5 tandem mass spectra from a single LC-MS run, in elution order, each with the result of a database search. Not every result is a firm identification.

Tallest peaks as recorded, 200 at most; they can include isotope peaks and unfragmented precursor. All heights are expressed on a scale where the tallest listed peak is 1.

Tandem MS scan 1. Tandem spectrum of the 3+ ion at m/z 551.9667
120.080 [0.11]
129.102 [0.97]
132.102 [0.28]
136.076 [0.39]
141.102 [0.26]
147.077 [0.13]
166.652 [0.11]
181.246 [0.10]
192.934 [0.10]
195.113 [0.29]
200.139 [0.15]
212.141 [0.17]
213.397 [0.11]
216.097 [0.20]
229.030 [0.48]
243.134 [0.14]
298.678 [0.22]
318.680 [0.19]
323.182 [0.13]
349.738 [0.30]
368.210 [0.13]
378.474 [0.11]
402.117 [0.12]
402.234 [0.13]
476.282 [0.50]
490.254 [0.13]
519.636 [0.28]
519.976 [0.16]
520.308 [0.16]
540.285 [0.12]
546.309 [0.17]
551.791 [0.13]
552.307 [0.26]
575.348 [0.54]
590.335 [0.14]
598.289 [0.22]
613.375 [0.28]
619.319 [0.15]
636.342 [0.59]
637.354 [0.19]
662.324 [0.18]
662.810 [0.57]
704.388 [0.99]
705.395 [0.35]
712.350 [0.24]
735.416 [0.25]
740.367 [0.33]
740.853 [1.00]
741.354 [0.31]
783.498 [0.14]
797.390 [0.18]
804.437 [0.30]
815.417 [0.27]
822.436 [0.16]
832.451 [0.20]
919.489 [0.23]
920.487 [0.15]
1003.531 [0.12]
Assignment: KH(+57.02)IAEVSQEVTRSL
Posterior probability: 60%
Also possible: (+57.02)-KHIAEVSQEVTRSL (10%); other (30%)
Annotation (first sequence):
132.10	y1+
476.28	y4+
575.35	y5+
704.39	y6+
832.45	y7+
919.49	y8+
323.18	b2+
636.34	b5+
318.68	b5++
735.42	b6+
368.21	b6++
822.44	b7+
540.29	b9++
815.42	y7-NH3+
619.32	b5-NH3+
804.44	b7-H2O+
705.40	y6+ 13C
920.49	y8+ 13C

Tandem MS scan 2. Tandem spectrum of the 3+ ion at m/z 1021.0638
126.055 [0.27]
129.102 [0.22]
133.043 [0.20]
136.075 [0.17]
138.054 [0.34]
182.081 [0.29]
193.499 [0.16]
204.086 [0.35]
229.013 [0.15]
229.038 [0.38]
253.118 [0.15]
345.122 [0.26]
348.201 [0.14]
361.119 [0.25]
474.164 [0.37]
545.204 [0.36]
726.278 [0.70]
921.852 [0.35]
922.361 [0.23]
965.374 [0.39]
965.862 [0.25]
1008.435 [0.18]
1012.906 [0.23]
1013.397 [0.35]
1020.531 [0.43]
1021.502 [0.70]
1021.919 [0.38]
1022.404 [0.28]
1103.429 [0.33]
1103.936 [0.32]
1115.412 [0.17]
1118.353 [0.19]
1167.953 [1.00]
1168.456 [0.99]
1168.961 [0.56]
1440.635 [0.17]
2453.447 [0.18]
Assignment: KC(+57.02)TC(+57.02)DETGYSGATC(+57.02)HNSIYEPSC(+57.02)EAY selected as M+1
Posterior probability: 90%
Modified residues: carbamidomethylation on C2, carbamidomethylation on C4, carbamidomethylation on C14 and carbamidomethylation on C23 | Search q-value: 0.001 | Source protein: Contactin-associated protein-like 2 (CNTNAP2, Q9UHC6)
Annotation:
182.08	y1+
253.12	y2+
726.28	y6+
1115.41	b9+
921.85	b16++
965.37	b17++
1103.43	b19++
1167.95	b20++
1012.91	b18-H2O++
1013.40	b18-NH3++
345.12	int. PSC(+57.02)
361.12	int. C(+57.02)EA
474.16	int. EPSC(+57.02)
545.20	int. PSC(+57.02)EA
133.04	imm(C(cam))
136.08	imm(Y)
922.36	b16++ 13C
1103.94	b19++ 13C
1168.46	b20++ 13C
1168.96	b20++ 13C2

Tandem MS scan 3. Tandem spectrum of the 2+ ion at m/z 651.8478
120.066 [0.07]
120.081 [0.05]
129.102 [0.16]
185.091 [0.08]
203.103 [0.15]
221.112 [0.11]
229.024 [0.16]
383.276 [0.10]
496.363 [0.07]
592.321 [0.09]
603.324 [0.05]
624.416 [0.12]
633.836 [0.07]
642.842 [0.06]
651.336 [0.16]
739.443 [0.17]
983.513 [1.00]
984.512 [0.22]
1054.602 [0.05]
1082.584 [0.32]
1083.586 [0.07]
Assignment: RIILQDEDVTT
Posterior probability: 99%
Modified residues: none | Mass error: -1.3 ppm | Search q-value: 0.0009
Annotation:
120.07	y1+
221.11	y2+
383.28	b3+
496.36	b4+
624.42	b5+
739.44	b6+
983.51	b8+
1082.58	b9+
592.32	b10++
203.10	y2-H2O+
642.84	prec-H2O++
984.51	b8+ 13C
1083.59	b9+ 13C

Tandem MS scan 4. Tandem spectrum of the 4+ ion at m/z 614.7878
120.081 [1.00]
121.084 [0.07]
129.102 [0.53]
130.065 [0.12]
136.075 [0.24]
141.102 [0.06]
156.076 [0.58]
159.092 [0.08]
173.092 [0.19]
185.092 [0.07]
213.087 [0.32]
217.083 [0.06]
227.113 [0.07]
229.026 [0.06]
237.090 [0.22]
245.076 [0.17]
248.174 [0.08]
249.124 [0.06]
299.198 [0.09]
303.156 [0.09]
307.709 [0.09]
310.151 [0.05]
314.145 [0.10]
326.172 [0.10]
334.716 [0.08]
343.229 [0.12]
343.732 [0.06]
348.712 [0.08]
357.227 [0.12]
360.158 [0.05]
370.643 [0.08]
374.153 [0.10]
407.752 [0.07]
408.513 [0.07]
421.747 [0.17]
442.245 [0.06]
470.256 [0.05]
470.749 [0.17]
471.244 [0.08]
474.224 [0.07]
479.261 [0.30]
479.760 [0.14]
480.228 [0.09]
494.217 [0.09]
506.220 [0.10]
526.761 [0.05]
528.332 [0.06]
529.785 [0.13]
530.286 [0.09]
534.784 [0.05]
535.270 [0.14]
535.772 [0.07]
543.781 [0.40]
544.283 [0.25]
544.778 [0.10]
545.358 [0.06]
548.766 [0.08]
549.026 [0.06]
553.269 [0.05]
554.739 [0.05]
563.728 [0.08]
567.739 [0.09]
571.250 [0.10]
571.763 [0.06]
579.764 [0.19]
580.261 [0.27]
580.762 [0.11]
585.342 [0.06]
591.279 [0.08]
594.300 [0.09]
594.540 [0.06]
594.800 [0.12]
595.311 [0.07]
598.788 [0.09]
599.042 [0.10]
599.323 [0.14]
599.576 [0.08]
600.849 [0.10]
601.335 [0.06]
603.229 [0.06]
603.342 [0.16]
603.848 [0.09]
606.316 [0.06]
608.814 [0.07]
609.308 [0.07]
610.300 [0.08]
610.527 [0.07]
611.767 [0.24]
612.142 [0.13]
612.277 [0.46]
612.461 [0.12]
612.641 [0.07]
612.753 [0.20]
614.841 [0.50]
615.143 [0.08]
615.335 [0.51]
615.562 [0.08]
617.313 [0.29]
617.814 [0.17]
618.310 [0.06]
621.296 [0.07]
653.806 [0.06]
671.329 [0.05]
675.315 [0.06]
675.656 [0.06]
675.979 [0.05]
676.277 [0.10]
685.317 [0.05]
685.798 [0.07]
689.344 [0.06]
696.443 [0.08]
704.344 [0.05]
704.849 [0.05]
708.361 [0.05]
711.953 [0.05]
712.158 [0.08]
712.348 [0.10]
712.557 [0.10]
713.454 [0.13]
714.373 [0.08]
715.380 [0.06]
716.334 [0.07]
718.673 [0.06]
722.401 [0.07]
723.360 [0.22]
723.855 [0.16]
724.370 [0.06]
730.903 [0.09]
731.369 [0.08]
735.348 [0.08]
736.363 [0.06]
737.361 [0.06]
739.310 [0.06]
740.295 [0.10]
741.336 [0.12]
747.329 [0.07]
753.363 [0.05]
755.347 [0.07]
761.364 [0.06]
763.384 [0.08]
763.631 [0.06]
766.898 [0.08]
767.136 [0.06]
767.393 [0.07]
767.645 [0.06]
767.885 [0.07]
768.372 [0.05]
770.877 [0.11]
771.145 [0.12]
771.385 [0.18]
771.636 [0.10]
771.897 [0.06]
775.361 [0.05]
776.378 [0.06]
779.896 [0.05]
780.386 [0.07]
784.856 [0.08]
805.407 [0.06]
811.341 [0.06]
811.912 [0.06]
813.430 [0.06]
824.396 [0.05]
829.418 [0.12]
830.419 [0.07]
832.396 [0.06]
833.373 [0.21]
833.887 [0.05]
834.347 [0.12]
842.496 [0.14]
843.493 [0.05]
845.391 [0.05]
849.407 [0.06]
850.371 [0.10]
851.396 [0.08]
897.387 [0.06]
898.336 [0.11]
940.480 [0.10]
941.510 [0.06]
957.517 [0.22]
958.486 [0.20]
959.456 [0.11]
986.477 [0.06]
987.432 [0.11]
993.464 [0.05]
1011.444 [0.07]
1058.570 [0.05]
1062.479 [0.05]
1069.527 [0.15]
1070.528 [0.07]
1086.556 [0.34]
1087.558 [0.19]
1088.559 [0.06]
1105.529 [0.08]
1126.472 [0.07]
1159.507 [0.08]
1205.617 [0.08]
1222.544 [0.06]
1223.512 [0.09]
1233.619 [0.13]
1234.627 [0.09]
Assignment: KLRFPAEDEFPDLSAHNN(+0.98)HM(+15.99)A
Posterior probability: 50%
Also possible: KLRFPAEDEFPDLSAHN(+0.98)NHM(+15.99)A (45%)
Source protein: Creatine kinase B-type (CKB, P12277)
Annotation (first sequence):
237.09	y2+
374.15	y3+
603.23	y5+
370.64	y6++
898.34	y8+
1011.44	y9+
506.22	y9++
1126.47	y10+
563.73	y10++
1223.51	y11+
408.51	y11+++
685.80	y12++
545.36	b4+
713.45	b6+
357.23	b6++
842.50	b7+
421.75	b7++
957.52	b8+
479.26	b8++
1086.56	b9+
543.78	b9++
1233.62	b10+
617.31	b10++
723.36	b12++
779.90	b13++
173.09	y2-CH4SO+
310.15	y3-CH4SO+
676.28	y6-CH4SO+
834.35	y8-CH4SO+
474.22	y9-CH4SO++
1159.51	y11-CH4SO+
528.33	b4-NH3+
348.71	b6-NH3++
940.48	b8-NH3+
470.26	b8-H2O++
470.75	b8-NH3++
1069.53	b9-NH3+
534.78	b9-H2O++
535.27	b9-NH3++
608.81	b10-NH3++
771.39	b13-NH3++
1058.57	a9+
598.79	prec-CH4SO++++
610.53	prec-NH3++++
326.17	int. PDL
360.16	int. FPD
621.30	int. PDLSAH
120.08	imm(F)
121.08	imm(F) 13C
479.76	b8++ 13C
535.77	b9-NH3++ 13C
544.28	b9++ 13C
599.04	prec-CH4SO++++ 13C
617.81	b10++ 13C
618.31	b10++ 13C2
843.49	b7+ 13C
1070.53	b9-NH3+ 13C
1087.56	b9+ 13C
1088.56	b9+ 13C2
1234.63	b10+ 13C

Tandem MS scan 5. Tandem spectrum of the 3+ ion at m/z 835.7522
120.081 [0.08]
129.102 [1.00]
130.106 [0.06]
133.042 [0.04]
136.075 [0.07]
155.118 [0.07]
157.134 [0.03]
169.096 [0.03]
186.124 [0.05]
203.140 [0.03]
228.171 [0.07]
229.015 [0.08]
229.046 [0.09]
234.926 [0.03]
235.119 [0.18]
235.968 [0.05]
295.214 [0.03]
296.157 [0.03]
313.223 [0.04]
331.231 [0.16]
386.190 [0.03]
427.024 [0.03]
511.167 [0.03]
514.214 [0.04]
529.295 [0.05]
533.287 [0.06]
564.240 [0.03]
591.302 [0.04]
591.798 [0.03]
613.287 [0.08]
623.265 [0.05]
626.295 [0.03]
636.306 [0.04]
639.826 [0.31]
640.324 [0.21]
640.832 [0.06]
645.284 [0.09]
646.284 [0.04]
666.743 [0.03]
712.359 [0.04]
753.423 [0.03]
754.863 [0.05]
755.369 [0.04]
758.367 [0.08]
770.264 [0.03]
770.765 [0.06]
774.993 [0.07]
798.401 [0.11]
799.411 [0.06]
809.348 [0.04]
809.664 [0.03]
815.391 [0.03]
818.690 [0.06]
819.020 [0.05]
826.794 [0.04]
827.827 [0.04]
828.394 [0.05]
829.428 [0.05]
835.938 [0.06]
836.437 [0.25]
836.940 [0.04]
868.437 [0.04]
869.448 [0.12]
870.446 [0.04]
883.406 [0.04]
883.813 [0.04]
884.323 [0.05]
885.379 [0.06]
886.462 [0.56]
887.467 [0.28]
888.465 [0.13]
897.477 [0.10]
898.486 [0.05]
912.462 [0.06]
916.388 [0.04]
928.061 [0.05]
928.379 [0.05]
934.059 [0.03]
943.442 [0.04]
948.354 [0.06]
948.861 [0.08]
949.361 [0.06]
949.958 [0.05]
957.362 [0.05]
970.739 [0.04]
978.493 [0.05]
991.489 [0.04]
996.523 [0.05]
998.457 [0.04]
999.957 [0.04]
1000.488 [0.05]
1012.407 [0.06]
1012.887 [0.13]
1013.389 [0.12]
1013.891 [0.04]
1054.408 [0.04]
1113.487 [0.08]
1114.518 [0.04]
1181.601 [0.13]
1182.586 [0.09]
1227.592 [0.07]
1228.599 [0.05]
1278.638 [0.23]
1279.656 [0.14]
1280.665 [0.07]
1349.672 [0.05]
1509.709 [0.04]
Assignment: KVPAD(+57.02)TEVVC(+57.02)APPTAYIDFARQ
Posterior probability: 15%
Also possible: KVPADTE(+57.02)VVC(+57.02)APPTAYIDFARQ (15%); other (70%)
Annotation (first sequence):
636.31	y5+
912.46	y7+
1181.60	y10+
591.30	y10++
1278.64	y11+
639.83	y11++
1349.67	y12+
1509.71	y13+
228.17	b2+
798.40	b7+
897.48	b8+
996.52	b9+
1227.59	b11+
120.08	imm(F)
133.04	imm(C(cam))
136.08	imm(Y)
640.32	y11++ 13C
799.41	b7+ 13C
898.49	b8+ 13C
1228.60	b11+ 13C

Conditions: organism=Homo sapiens. Sample conditions: material: frontal cortex; clinical group: Alzheimer's disease. The peptides come from proteins digested with Lys-N. How were the spectra acquired? On Orbitrap Eclipse, using HCD.